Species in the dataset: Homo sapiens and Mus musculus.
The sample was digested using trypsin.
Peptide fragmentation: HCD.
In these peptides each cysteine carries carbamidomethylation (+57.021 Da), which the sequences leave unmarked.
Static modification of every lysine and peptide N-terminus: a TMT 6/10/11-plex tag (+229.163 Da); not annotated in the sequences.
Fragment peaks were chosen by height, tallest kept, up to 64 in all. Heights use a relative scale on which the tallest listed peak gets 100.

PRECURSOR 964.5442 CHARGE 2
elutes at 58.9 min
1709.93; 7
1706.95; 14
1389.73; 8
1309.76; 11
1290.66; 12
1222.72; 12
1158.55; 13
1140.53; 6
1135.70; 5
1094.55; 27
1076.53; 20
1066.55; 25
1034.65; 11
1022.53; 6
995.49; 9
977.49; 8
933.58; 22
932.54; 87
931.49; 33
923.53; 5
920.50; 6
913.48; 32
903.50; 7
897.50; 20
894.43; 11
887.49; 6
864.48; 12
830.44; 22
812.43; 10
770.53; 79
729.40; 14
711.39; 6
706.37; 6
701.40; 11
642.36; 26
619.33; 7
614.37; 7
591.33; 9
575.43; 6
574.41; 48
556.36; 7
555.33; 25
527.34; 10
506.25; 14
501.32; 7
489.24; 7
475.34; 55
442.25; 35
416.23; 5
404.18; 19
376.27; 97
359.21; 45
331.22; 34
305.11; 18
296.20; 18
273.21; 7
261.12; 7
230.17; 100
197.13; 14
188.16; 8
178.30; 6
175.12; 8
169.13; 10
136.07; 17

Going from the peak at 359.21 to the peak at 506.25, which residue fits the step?
Gap: 147.04 | Match: methionine (M) with oxidation | Residue mass: 147.04

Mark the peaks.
{"376.27": "y1+", "475.34": "y2+", "574.41": "y3+", "770.53": "y5+", "933.58": "y6+", "1034.65": "y7+", "1135.70": "y8+", "1222.72": "y9+", "1309.76": "y10+", "359.21": "b1+", "506.25": "b2+", "619.33": "b3+", "706.37": "b4+", "894.43": "b6+", "995.49": "b7+", "1158.55": "b8+", "442.25": "b2-CH4SO+", "555.33": "b3-CH4SO+", "642.36": "b4-CH4SO+", "729.40": "b5-CH4SO+", "830.44": "b6-CH4SO+", "931.49": "b7-CH4SO+", "977.49": "b7-H2O+", "1094.55": "b8-CH4SO+", "1140.53": "b8-H2O+", "1389.73": "b11-CH4SO+", "331.22": "a1+", "591.33": "a3+", "932.54": "parent-CH4SO++", "169.13": "internal PV-CO", "197.13": "internal PV", "261.12": "internal YP", "296.20": "internal PVV", "136.07": "Imm-Y", "230.17": "tag ion"}

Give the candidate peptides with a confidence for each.
EM(ox)LSSTTYPVVVK (0.99)

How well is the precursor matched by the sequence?
Calc. m/z 964.5444, error -0.2 ppm.

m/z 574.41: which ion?
Ion y3+ is the peak at m/z 574.41: the last 3 residues (VVK), charge 1+.

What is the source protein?
Synapsin-1 (SYN1, P17600, Homo sapiens), residues 257 to 269 (not unique: other genes encoding it, 1).

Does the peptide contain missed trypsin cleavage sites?
Zero missed sites.